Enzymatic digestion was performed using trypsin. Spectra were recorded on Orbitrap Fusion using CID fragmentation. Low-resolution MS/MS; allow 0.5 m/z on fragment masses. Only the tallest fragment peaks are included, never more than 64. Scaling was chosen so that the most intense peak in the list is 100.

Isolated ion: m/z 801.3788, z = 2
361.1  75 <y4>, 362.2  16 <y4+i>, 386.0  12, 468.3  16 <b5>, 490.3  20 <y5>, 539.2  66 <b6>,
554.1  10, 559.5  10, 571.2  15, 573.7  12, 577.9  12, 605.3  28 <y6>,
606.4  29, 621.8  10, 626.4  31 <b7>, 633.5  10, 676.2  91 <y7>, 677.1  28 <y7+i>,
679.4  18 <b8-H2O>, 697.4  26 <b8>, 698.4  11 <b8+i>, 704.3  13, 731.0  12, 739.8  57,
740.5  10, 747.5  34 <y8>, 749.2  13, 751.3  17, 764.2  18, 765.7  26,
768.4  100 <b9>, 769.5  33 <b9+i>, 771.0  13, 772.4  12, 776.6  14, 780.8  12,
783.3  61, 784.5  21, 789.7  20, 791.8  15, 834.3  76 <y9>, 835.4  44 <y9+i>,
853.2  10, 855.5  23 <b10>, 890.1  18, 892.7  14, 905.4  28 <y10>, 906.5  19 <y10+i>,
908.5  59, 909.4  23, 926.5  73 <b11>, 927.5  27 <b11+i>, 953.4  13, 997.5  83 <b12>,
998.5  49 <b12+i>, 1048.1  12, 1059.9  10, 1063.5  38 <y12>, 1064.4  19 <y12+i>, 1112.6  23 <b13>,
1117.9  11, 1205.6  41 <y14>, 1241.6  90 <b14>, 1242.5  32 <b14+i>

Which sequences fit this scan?
AEPVAASAASAADEPSAS [99%]